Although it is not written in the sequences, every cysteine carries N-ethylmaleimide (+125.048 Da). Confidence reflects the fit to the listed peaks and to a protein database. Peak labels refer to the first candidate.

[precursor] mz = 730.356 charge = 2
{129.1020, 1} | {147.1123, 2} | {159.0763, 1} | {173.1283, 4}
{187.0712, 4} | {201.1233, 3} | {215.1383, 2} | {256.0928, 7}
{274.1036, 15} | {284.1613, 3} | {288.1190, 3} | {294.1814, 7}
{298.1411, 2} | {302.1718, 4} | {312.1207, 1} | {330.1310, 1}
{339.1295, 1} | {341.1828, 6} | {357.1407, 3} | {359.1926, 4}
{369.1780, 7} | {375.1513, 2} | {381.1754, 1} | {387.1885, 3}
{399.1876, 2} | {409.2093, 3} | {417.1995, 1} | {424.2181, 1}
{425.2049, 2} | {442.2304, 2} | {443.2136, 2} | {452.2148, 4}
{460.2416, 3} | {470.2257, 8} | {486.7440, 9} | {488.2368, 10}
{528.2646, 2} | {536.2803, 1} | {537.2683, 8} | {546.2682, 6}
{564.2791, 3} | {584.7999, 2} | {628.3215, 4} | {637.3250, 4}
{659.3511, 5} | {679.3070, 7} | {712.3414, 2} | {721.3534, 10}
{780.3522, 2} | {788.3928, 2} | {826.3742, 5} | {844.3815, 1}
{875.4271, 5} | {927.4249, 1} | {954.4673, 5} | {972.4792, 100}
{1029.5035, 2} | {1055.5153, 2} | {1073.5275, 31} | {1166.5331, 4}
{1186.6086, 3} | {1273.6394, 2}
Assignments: 147.1123 -> y1+ +K, 294.1814 -> y2+ +F, 409.2093 -> y3+ +D, 546.2682 -> y4+ +H, 659.3511 -> y5+ +L, 788.3928 -> y6+ +E, 875.4271 -> y7+ +S, 972.4792 -> y8+ +P, 486.7440 -> y8++, 1073.5275 -> y9+ +T, 537.2683 -> y9++, 1186.6086 -> y10+ +L, 1273.6394 -> y11+ +S, 637.3250 -> y11++, 187.0712 -> b2+ +AD, 274.1036 -> b3+ +S, 387.1885 -> b4+ +L, 488.2368 -> b5+ +T, 1166.5331 -> b11+, 129.1020 -> y1-H2O+, 954.4673 -> y8-H2O+, 1055.5153 -> y9-H2O+, 584.7999 -> y10-H2O++, 628.3215 -> y11-H2O++, 256.0928 -> b3-H2O+, 369.1780 -> b4-H2O+, 470.2257 -> b5-H2O+, 159.0763 -> a2+, 359.1926 -> a4+, 460.2416 -> a5+, 721.3534 -> p-H2O++, 173.1283 -> internal-SL-CO, 201.1233 -> internal-SL, 215.1383 -> internal-LT, 284.1613 -> internal-SLT-H2O, 302.1718 -> internal-SLT, 417.1995 -> internal-DSLT, 564.2791 -> internal-PSELH, 679.3070 -> internal-PSELHD
Proposed peptide: ADSLTPSELHDFK
Confidence in the match: 99%
Next best: n/a
Formula: C64H98N16O23 | Cleavages seen: 11 of 12 | Measured neutral mass: 1458.697 Da | Stretches of unproven order: A1-D2

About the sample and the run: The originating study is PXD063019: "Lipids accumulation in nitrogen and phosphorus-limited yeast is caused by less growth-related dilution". The study's record names Yarrowia lipolytica and Rhodotorula toruloides. Digestion: trypsin. Fragmented using HCD.